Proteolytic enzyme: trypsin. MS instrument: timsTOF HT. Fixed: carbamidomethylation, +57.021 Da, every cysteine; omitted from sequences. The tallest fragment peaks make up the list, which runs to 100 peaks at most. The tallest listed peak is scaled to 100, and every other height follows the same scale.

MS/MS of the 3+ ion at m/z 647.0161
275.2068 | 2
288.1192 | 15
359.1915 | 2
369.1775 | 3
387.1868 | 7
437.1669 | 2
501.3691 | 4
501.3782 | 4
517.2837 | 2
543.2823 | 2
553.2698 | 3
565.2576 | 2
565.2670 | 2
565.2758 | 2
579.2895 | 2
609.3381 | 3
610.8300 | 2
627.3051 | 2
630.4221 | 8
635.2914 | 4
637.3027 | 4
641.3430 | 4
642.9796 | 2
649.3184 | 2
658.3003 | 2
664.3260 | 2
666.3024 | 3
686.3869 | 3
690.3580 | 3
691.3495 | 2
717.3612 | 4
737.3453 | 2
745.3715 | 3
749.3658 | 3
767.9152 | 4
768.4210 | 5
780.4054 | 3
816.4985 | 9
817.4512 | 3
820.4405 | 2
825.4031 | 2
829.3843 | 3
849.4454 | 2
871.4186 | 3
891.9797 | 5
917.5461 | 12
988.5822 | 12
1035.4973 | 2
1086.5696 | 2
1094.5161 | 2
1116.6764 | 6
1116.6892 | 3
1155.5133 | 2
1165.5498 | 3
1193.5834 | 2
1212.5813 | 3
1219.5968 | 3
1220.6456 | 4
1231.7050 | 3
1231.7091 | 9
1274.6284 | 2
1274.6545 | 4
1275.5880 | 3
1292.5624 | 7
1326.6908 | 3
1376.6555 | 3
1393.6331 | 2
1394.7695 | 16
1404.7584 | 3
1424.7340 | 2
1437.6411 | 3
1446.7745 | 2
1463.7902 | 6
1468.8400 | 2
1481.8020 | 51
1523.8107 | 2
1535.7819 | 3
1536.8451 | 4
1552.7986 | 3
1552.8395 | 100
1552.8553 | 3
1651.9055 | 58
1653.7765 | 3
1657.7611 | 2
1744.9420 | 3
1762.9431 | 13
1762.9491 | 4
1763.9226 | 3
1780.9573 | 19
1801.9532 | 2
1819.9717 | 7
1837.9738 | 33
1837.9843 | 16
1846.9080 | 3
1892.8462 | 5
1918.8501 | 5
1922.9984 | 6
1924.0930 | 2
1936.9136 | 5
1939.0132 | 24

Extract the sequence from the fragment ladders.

The uncharged mass of the precursor at m/z 647.0161 (3+) is 1938.026 Da.

From the C-terminus, the y series, with water plus one proton (19.018) as its origin:
y2 275.2068: +256.1890 = possibly K + K
y4 501.3782: +226.1714 = possibly L/I + L/I
y5 630.4221: +129.0439 = E
y6 816.4985: +186.0764 = W
y7 917.5461: +101.0476 = T
y8 988.5822: +71.0361 = A
y9 1116.6764: +128.0942 = K
y10 1231.7050: +115.0286 = D
y11 1394.7695: +163.0645 = Y
y12 1481.8020: +87.0325 = S
y13 1552.8395: +71.0375 = A
y14 1651.9055: +99.0660 = V
y15 1780.9573: +129.0518 = possibly E
y16 1837.9738: +57.0165 = G
Gap from the last y ion to MH+: 101.06 = T

b ions read from the N-terminal end; the starting point is a proton (1.007):
b(n) 288.1192: +287.1119 = a gap (could be T + W, in either order)
b(n) 387.1868: +99.0676 = V

These singly charged ions give only part of the sequence: TG(129.0518 Da)VASYDKATWE(226.1714 Da)(256.1890 Da).

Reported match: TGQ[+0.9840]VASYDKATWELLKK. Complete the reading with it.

- Q[+0.9840]: calculated 129.043, observed 129.0518
- LL: calculated 226.168, observed 226.1714
- KK: calculated 256.190, observed 256.1890
Total: 1938.010 Da calculated, 1938.026 Da from the precursor.

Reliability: 0.95
Annotated peaks: 275.21 y(2) | 501.38 y(4) | 630.42 y(5) | 816.50 y(6) | 917.55 y(7) | 988.58 y(8) | 1116.68 y(9) | 1231.71 y(10) | 1394.77 y(11) | 1481.80 y(12) | 1552.84 y(13) | 1651.91 y(14) | 1780.96 y(15) | 1837.97 y(16) | 288.12 b(3) | 387.19 b(4) | 1463.79 y(12)-H2O | 767.92 y(13)-H2O++ | 817.45 y(14)-H2O++ | 1762.94 y(15)-H2O | 1763.92 y(15)-NH3 | 1819.97 y(16)-H2O | 369.18 b(4)-H2O | 359.19 a(4) | 1939.01 p | 437.17 internal ASYD | 768.42 y(13)-H2O++ 13C